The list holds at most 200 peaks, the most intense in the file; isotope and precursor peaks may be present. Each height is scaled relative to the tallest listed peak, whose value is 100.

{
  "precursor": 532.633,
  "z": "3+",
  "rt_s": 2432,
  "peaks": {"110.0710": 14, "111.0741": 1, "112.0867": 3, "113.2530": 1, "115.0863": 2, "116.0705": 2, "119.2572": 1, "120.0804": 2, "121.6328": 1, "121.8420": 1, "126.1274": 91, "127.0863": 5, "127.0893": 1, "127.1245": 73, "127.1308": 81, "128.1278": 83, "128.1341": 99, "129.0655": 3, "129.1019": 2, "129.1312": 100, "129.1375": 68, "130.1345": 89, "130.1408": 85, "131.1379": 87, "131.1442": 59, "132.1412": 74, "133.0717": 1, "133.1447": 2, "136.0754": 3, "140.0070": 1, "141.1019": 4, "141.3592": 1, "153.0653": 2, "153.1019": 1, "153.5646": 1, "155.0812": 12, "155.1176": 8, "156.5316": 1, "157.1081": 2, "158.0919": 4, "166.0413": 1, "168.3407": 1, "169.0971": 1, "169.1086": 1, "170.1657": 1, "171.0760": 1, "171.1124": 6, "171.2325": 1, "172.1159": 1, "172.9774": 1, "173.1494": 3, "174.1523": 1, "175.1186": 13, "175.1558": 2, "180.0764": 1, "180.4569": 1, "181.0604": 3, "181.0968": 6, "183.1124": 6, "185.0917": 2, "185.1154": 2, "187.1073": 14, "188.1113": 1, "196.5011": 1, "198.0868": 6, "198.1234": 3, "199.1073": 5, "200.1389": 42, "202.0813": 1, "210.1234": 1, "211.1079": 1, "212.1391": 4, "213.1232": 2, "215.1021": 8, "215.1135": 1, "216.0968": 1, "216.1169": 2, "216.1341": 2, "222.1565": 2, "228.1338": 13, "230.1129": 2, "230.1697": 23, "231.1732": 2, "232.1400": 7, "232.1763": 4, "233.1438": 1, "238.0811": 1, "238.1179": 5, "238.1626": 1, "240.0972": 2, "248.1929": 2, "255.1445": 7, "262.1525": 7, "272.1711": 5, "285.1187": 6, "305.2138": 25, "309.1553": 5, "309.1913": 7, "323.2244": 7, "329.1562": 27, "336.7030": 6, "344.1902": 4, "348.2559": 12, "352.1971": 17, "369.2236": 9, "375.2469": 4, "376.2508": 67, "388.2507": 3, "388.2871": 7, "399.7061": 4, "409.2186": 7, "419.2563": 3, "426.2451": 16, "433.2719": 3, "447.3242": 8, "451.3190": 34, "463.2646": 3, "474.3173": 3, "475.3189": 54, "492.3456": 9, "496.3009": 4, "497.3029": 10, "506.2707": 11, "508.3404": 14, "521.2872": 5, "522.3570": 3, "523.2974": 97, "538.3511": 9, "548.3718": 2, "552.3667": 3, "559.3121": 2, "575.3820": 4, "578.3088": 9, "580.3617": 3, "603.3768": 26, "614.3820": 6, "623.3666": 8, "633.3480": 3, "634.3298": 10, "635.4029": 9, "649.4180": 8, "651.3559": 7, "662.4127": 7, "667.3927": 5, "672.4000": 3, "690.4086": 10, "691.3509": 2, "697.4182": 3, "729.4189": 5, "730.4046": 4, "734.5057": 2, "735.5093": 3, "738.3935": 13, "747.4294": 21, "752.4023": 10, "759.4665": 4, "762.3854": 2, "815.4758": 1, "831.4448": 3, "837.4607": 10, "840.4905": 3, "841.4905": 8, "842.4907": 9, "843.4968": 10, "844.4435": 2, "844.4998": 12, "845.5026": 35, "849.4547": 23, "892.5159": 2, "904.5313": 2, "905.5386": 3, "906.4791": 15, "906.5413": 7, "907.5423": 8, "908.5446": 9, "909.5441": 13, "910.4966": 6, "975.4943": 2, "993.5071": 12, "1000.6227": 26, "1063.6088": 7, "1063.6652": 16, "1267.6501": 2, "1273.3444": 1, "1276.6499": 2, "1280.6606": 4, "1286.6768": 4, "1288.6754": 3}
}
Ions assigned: 175.1186: y1 +R; 272.1711: y2 +P; 369.2236: y3 +P; 185.1154: y3++; 426.2451: y4 +G; 523.2974: y5 +P; 262.1525: y5++; 651.3559: y6 +Q; 752.4023: y7 +T; 849.4547: y8 +P; 906.4791: y9 +G; 993.5071: y10 +S; 376.2508: b1 +[+304.2071]-A; 475.3189: b2 +V; 603.3768: b3 +Q; 690.4086: b4 +S; 747.4294: b5 +G; 157.1081: y1-H2O; 158.0919: y1-NH3; 255.1445: y2-NH3; 352.1971: y3-NH3; 409.2186: y4-NH3; 506.2707: y5-NH3; 634.3298: y6-NH3; 831.4448: y8-H2O; 975.4943: y10-H2O; 672.4000: b4-H2O; 729.4189: b5-H2O; 730.4046: b5-NH3; 348.2559: a1; 447.3242: a2; 575.3820: a3; 662.4127: a4; 127.0863: int. GP-CO; 155.0812: int. GP; 171.1124: int. PT-CO; 181.0968: int. PT-H2O; 198.0868: int. QS-H2O; 199.1073: int. PT; 200.1389: int. VQ-CO; 216.0968: int. QS; 228.1338: int. VQ; 230.1129: int. TQ; 112.0867: imm R-NH3; 305.2138: tag ion; 126.1274: reporter ion; 127.1245: reporter ion; 127.1308: reporter ion; 128.1278: reporter ion; 128.1341: reporter ion; 129.1312: reporter ion; 129.1375: reporter ion; 130.1345: reporter ion; 130.1408: reporter ion; 131.1379: reporter ion; 131.1442: reporter ion; 132.1412: reporter ion; 133.1447: reporter ion; 172.1159: int. PT-CO isotope
Candidate: [+304.2071]-AVQSGPTQPGPPR, secure, 99%
Modified residues: a TMTpro tag on the N-terminus
Formula: C63[13C]7H115N19[15N]2O21
Share of listed intensity explained: 71%
Protein match: PHD finger protein 23 (Phf23, Q8BSN5)
Species: Mus musculus
Measured neutral mass: 1594.877 Da
Order not fixed by the main ion series: none

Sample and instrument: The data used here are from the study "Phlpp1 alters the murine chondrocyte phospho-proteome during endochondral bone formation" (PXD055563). Derived from Mus musculus. Conditions of this sample: material: chondrocytes; extract: total protein (unenriched); fraction: 10. The peptides come from proteins digested with trypsin. Data were collected on Orbitrap Fusion Lumos.